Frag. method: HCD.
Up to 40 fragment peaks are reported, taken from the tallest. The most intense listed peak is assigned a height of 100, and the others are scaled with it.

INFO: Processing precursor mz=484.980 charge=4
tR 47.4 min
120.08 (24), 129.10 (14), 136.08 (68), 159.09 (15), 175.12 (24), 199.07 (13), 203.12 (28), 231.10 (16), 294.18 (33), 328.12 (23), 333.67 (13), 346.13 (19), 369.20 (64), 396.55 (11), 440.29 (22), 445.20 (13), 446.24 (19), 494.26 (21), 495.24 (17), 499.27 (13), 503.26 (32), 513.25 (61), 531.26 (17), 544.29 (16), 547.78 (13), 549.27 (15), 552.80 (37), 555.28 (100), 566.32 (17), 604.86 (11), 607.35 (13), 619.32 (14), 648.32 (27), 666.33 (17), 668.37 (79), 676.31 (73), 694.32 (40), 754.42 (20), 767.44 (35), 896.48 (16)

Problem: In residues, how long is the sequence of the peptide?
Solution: Residues: 16.

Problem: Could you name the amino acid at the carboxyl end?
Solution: R, arginine.

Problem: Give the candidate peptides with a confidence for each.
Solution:
#1 Q[Deamidated]ARSSYMDTEVLWGHR | fairly high, 90%

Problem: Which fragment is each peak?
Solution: 175.12 = y1 +R, 369.20 = y3 +GH, 555.28 = y4 +W, 668.37 = y5 +L, 767.44 = y6 +V, 896.48 = y7 +E, 499.27 = y8 2+ +T, 531.26 = b5, 694.32 = b6 +Y, 547.78 = y9-H2O 2+, 513.25 = b5-H2O, 676.31 = b6-H2O, 503.26 = a5, 666.33 = a6, 231.10 = int. TE, 328.12 = int. DTE-H2O, 346.13 = int. DTE, 445.20 = int. DTEV, 136.08 = Y immonium, 159.09 = W immonium

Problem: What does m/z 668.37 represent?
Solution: m/z 668.37 is labelled y5, which refers to the last 5 residues (LWGHR), charge 1+.

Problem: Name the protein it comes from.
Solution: G protein-activated inward rectifier potassium channel 4 (KCNJ5, P48544), residues 317 to 332.

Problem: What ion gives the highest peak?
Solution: m/z 555.28 is due to y4, that is, the last 4 residues (WGHR), charge 1+.